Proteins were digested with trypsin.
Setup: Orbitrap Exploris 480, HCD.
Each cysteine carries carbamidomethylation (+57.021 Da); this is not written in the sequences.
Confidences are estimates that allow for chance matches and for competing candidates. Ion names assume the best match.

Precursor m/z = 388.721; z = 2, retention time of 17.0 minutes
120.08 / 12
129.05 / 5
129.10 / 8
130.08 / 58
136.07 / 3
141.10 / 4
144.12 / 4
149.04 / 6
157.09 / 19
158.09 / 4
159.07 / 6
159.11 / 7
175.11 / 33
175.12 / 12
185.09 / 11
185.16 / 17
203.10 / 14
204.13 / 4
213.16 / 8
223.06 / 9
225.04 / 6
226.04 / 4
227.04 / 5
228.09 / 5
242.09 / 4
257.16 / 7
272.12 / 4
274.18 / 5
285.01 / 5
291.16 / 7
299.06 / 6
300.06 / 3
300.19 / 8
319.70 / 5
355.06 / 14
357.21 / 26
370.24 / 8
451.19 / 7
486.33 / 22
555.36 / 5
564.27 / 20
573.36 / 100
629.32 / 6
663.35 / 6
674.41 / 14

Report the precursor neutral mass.
Applying (m/z − 1.00728) × 2 yields 775.427 Da.

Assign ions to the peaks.
mz,ion
130.08,y1-NH3
564.27,y5
185.16,a2
213.16,b2
129.10,y1-H2O
451.19,y4
291.16,y3
663.35,y6
204.13,y2

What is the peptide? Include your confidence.
LVLCSGK
Confidence in the match: 0.99

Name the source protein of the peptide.
2-oxoglutarate dehydrogenase, mitochondrial (AT9943_LOCUS23167, A0A7G2FPY4), residues 898 to 904; the same sequence is also encoded elsewhere (other genes: 7).